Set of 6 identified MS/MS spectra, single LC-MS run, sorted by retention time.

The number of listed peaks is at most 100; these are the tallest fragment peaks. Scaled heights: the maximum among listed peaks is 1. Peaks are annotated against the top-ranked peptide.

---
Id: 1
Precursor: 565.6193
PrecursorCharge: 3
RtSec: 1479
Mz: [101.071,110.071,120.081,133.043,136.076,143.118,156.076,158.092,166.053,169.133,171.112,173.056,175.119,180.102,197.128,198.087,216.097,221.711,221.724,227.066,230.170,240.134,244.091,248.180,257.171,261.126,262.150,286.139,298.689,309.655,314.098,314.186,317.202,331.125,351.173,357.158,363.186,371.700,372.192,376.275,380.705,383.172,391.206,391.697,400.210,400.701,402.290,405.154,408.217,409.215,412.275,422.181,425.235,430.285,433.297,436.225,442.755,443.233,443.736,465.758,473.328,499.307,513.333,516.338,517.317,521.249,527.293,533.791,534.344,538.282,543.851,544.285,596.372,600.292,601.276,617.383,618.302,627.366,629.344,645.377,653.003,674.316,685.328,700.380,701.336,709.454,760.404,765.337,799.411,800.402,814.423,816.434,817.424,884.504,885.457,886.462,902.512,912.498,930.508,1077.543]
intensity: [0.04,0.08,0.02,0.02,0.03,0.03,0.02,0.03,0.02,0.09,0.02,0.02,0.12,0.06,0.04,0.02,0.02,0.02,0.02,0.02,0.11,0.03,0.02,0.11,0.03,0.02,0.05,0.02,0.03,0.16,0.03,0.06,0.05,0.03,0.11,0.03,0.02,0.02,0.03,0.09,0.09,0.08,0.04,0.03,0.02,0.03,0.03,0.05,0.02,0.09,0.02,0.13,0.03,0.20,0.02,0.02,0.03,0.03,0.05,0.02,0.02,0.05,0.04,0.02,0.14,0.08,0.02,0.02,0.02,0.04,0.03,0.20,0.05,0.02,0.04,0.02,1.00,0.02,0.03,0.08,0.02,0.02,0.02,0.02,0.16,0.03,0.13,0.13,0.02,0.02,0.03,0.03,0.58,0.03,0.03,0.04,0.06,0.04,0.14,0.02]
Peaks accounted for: 101.071 -> Imm-Q, 133.043 -> Imm-C(cam), 143.118 -> int. GL-CO, 158.092 -> y1-NH3+, 169.133 -> int. PV-CO, 171.112 -> int. GL, 173.056 -> int. DG, 175.119 -> y1+, 197.128 -> int. PV, 198.087 -> int. SQ-H2O, 216.097 -> int. SQ, 230.170 -> cleaved tag, 244.091 -> int. QD, 261.126 -> y4++, 262.150 -> y2+, 286.139 -> int. DGL, 309.655 -> y5++, 317.202 -> b1+, 331.125 -> int. SQD, 351.173 -> y6-CH4SO++, 357.158 -> int. PVC[+57.0215], 383.172 -> y6++, 402.290 -> a2+, 405.154 -> y3-NH3+, 412.275 -> b2-H2O+, 422.181 -> y3+, 430.285 -> b2+, 499.307 -> b3-H2O+, 517.317 -> b3+, 521.249 -> y4+, 544.285 -> precursor-CH4SO+++, 600.292 -> y5-H2O+, 601.276 -> y5-NH3+, 617.383 -> a4+, 618.302 -> y5+, 627.366 -> b4-H2O+, 645.377 -> b4+, 701.336 -> y6-CH4SO+, 760.404 -> b5+, 765.337 -> y6+, 799.411 -> b6-H2O+, 800.402 -> b6-NH3+, 814.423 -> y7-CH4SO+, 817.424 -> b6+, 902.512 -> a7+, 912.498 -> b7-H2O+, 930.508 -> b7+, 1077.543 -> b8+
Likeliest peptide: [+229.1629]-SISQDGLM[+15.9949]PVC[+57.0215]SR
Estimated confidence: 99%
Formula: C66[13C]4H120N19[15N]O24S2
Mass error: +1.8 ppm
Intensity explained: 72%
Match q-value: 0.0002

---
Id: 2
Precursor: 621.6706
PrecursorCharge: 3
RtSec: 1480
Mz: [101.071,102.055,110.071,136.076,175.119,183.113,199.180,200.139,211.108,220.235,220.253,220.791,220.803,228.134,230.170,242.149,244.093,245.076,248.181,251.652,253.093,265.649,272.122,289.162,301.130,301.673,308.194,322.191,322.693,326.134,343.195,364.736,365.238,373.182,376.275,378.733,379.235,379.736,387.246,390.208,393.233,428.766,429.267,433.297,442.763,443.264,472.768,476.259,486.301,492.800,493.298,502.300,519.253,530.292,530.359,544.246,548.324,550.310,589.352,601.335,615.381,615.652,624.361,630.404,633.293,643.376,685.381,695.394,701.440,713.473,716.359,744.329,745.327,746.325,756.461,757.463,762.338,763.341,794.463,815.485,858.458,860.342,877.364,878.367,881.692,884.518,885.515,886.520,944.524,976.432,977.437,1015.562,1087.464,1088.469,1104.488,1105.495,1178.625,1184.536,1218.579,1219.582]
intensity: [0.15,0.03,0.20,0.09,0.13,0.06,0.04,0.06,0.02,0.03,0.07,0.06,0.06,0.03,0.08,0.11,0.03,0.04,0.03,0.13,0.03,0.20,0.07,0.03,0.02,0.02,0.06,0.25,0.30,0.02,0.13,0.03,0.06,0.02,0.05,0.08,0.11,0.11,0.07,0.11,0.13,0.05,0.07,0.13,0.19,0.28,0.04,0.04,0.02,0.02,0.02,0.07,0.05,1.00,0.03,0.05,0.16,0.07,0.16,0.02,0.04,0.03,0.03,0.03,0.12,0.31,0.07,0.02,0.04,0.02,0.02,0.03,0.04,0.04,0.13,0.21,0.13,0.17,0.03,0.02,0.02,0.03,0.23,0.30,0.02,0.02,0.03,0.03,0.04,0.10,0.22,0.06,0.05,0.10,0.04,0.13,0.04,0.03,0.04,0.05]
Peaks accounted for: 102.055 -> Imm-E, 110.071 -> Imm-H, 136.076 -> Imm-Y, 230.170 -> cleaved tag, 343.195 -> y4++, 376.275 -> y1+, 433.297 -> y2+, 548.324 -> y3+, 630.404 -> b4+, 685.381 -> y4+, 701.440 -> b5+, 815.485 -> b6+, 944.524 -> b7+, 1015.562 -> b8+, 1178.625 -> b9+
Likeliest peptide: [+229.1629]-LSVTANEAYHDGK[+229.1629]
Estimated confidence: 90%
Formula: C76[13C]8H133N19[15N]2O26
Mass error: -2.1 ppm
Intensity explained: 13%
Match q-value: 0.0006
Taxon: Oceanidesulfovibrio marinus
Likely interfering peptide: [+229.1629]-YHILQVDENETNR, 3+, precursor 620.65. Ions: 175.119 -> y1+, 289.162 -> y2+, 390.208 -> y3+, 519.253 -> y4+, 530.292 -> b2+, 633.293 -> y5+, 643.376 -> b3+, 756.461 -> b4+, 762.338 -> y6+, 877.364 -> y7+, 884.518 -> b5+, 976.432 -> y8+, 1104.488 -> y9+

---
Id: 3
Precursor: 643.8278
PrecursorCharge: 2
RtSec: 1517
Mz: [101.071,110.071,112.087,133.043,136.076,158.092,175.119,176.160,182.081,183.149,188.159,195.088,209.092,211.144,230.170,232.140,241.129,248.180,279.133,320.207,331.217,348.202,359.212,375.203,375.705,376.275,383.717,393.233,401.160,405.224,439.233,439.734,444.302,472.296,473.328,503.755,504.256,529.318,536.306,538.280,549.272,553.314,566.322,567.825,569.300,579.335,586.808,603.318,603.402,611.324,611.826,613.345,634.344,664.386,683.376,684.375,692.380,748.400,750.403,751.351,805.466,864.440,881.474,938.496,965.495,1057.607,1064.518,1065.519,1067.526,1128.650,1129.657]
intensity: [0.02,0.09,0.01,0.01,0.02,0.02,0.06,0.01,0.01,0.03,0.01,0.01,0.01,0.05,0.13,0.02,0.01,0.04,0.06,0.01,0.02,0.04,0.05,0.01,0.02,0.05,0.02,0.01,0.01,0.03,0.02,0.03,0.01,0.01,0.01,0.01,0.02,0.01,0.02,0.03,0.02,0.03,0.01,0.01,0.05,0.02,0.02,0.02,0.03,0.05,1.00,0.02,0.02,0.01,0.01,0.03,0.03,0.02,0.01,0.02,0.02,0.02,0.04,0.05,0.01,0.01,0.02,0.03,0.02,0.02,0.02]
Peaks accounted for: 112.087 -> Imm-R-NH3, 133.043 -> Imm-C(cam), 136.076 -> Imm-Y, 158.092 -> y1-NH3+, 175.119 -> y1+, 230.170 -> cleaved tag, 331.217 -> a1+, 359.212 -> b1+, 444.302 -> a2+, 472.296 -> b2+, 529.318 -> b3+, 611.826 -> precursor-CH4SO++, 664.386 -> a4+, 692.380 -> b4+, 751.351 -> y6-CH4SO+, 805.466 -> b5+, 864.440 -> y7-CH4SO+, 965.495 -> b6+
Likeliest peptide: [+229.1629]-EIGYIC[+57.0215]M[+15.9949]R
Estimated confidence: 90%
Formula: C52[13C]4H92N13[15N]O16S2
Mass error: +3.8 ppm
Intensity explained: 53%
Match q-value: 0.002
Taxon: Oceanidesulfovibrio marinus

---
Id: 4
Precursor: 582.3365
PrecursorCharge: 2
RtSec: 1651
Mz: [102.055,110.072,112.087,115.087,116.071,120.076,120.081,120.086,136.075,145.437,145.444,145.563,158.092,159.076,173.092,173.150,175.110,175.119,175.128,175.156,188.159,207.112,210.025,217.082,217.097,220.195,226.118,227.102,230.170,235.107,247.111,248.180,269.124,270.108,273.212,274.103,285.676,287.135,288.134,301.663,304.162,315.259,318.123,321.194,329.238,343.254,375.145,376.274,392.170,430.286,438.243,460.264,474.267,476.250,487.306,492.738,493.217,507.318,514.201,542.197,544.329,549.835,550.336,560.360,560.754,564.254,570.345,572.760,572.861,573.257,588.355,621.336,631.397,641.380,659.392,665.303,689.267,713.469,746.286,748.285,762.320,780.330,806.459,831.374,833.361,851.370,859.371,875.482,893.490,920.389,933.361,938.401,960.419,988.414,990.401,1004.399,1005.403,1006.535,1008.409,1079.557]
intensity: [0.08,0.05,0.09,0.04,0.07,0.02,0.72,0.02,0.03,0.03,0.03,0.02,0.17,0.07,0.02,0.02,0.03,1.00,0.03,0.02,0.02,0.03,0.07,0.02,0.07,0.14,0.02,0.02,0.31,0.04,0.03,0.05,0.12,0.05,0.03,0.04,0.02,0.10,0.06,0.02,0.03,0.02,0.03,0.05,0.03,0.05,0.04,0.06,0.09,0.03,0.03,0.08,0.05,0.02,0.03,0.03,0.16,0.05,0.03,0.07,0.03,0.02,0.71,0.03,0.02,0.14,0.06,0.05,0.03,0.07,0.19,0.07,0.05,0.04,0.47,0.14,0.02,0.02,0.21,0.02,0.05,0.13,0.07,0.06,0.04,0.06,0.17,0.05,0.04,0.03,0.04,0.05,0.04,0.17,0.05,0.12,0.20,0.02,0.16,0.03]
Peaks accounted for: 102.055 -> Imm-E, 112.087 -> Imm-R-NH3, 158.092 -> y1-NH3+, 175.119 -> y1+, 230.170 -> cleaved tag, 287.135 -> y2-NH3+, 304.162 -> y2+, 329.238 -> b1+, 430.286 -> b2+, 550.336 -> precursor-CH4SO++, 713.469 -> b5+
Likeliest peptide: [+229.1629]-VTIIGM[+15.9949]ER
Estimated confidence: 95%
Formula: C47[13C]4H91N12[15N]O15S
Mass error: +0.1 ppm
Intensity explained: 29%
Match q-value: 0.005
Taxon: Oceanidesulfovibrio marinus

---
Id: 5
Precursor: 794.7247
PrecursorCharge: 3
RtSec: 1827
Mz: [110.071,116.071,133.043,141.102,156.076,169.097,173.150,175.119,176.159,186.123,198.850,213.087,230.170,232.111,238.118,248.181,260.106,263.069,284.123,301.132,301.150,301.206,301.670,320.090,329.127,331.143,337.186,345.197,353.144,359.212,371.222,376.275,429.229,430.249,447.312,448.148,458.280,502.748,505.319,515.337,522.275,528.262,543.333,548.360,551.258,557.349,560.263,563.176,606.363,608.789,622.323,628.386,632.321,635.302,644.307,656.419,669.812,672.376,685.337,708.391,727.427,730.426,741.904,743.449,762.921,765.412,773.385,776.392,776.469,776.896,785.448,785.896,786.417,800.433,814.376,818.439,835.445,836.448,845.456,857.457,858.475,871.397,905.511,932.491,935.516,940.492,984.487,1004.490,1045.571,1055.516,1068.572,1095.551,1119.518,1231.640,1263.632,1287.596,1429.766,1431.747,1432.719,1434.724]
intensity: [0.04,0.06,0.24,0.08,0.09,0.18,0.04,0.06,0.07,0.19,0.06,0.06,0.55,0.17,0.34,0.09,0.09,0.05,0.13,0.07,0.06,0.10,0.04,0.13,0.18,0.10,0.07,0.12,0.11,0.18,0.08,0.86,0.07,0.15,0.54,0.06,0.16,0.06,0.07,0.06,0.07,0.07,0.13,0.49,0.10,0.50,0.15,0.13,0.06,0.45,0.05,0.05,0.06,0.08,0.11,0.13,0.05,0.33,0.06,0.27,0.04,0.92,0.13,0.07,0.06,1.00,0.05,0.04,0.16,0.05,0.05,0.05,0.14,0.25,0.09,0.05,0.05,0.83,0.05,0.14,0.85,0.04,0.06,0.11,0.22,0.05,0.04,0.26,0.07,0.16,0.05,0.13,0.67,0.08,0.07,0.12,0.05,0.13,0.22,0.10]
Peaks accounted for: 133.043 -> Imm-C(cam), 141.102 -> int. PA-CO, 169.097 -> int. PA, 213.087 -> int. DP, 230.170 -> cleaved tag, 232.111 -> int. C[+57.0215]V-CO, 260.106 -> int. C[+57.0215]V, 263.069 -> int. M[+15.9949]D, 284.123 -> int. DPA, 320.090 -> int. GM[+15.9949]D, 329.127 -> int. PAC[+57.0215], 331.143 -> int. AC[+57.0215]V, 345.197 -> b1+, 376.275 -> y1+, 447.312 -> y2+, 448.148 -> int. DQGM[+15.9949], 458.280 -> b2+, 548.360 -> y3+, 557.349 -> b3+, 632.321 -> y10++, 672.376 -> b4+, 708.391 -> y4+, 765.412 -> y5+, 773.385 -> precursor-CH4SO+++, 800.433 -> b5+, 818.439 -> y6-H2O+, 836.448 -> y6+, 857.457 -> b6+, 935.516 -> y7+, 940.492 -> b7-CH4SO+, 1004.490 -> b7+, 1055.516 -> b8-CH4SO+, 1095.551 -> y8+, 1119.518 -> b8+, 1263.632 -> y10+, 1287.596 -> b10+
Likeliest peptide: [+229.1629]-DLVDQGM[+15.9949]DPAC[+57.0215]VAGC[+57.0215]TAK[+229.1629]
Estimated confidence: 99%
Formula: C92[13C]8H166N24[15N]2O34S3
Mass error: +3.8 ppm
Intensity explained: 55%
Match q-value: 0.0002
Likely interfering peptide: [+229.1629]-EYYEGLTEK[+229.1629], 2+, precursor 795.43. Ions: 505.319 -> y2+, 522.275 -> b2+, 606.363 -> y3+, 685.337 -> b3+, 776.469 -> y5+, 814.376 -> b4+, 871.397 -> b5+, 905.511 -> y6+, 984.487 -> b6+, 1068.572 -> y7+, 1231.640 -> y8+

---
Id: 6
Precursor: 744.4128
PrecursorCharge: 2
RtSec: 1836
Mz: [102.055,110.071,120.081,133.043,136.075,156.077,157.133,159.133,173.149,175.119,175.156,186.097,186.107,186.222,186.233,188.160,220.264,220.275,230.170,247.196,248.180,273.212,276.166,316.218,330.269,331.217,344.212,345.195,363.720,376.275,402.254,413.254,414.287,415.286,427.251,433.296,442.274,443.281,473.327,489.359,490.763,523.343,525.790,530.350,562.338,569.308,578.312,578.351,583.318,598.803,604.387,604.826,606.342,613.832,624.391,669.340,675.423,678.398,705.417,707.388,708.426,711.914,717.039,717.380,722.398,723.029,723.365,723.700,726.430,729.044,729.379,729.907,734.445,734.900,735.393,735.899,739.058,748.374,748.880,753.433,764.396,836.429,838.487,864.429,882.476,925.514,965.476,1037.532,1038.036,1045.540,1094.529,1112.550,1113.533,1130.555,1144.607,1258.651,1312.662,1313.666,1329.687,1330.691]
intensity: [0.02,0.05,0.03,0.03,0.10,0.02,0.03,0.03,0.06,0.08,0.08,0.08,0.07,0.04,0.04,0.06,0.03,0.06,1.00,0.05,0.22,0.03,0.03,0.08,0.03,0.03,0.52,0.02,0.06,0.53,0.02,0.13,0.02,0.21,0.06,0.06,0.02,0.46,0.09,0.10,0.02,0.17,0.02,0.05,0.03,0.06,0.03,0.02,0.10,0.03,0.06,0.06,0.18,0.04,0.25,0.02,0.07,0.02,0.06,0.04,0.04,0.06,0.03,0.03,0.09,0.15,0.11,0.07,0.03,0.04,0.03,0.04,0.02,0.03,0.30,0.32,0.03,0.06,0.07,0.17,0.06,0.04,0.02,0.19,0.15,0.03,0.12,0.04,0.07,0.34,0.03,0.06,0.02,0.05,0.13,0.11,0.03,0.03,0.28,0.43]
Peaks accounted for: 102.055 -> Imm-E, 120.081 -> Imm-F, 136.075 -> Imm-Y, 230.170 -> cleaved tag, 316.218 -> a1+, 344.212 -> b1+, 376.275 -> y1+, 415.286 -> a2+, 443.281 -> b2+, 523.343 -> y2+, 578.351 -> a3+, 606.342 -> b3+, 624.391 -> y3+, 707.388 -> a4+, 717.380 -> b4-H2O+, 735.393 -> b4+, 735.899 -> precursor-NH3++, 753.433 -> y4+, 836.429 -> a5+, 864.429 -> b5+, 882.476 -> y5+, 965.476 -> b6+, 1045.540 -> y6+, 1094.529 -> b7-H2O+, 1112.550 -> b7+, 1144.607 -> y7+
Likeliest peptide: [+229.1629]-NVYEETFK[+229.1629]
Estimated confidence: 99%
Formula: C63[13C]8H108N12[15N]2O20
Mass error: +2.5 ppm
Intensity explained: 55%
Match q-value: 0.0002

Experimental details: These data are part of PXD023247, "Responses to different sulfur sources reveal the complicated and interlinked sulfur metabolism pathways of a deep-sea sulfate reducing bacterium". Sample organism: Oceanidesulfovibrio marinus. Proteolysis was carried out with trypsin. Which instrument and fragmentation? Q Exactive Plus and HCD.